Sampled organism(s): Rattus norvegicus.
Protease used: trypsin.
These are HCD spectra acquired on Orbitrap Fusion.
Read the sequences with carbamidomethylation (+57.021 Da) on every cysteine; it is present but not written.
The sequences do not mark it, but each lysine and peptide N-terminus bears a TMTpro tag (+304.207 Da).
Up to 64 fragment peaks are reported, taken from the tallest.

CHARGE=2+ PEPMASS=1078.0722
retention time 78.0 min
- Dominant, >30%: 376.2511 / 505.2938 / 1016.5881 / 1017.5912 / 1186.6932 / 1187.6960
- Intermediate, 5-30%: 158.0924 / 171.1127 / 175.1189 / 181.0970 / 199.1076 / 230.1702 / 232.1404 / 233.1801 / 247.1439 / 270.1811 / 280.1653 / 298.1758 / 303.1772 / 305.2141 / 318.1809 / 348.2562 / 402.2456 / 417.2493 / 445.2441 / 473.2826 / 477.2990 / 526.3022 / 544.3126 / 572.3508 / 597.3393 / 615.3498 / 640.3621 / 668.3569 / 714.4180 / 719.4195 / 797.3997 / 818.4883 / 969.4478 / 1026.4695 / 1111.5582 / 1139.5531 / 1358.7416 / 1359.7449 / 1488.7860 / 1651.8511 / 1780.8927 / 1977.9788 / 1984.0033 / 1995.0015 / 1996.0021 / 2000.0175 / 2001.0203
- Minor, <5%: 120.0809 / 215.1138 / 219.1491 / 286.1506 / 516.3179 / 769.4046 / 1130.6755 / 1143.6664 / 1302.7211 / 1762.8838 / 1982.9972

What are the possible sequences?
- AEYEGDGIPTVFVAVAGR, 0.99

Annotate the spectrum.
mz,ion
120.0809,immonium F
158.0924,y1-NH3
171.1127,int GI
175.1189,y1
181.0970,int PT-H2O
199.1076,int PT
215.1138,y2-NH3
219.1491,int VF-CO
232.1404,y2
247.1439,int VF
270.1811,int VAV
280.1653,int PTV-H2O
286.1506,y3-NH3
298.1758,int PTV
303.1772,y3
305.2141,cleaved tag
318.1809,int FVA
348.2562,a1
376.2511,b1
402.2456,y4
417.2493,int VFVA
445.2441,int PTVF
473.2826,y5
477.2990,a2
505.2938,b2
544.3126,int PTVFV
572.3508,y6
615.3498,int PTVFVA
640.3621,a3
668.3569,b3
719.4195,y7
769.4046,a4
797.3997,b4
818.4883,y8
969.4478,b6
1016.5881,y10
1017.5912,y10 isotope
1026.4695,b7
1111.5582,a8
1139.5531,b8
1186.6932,y12
1358.7416,y14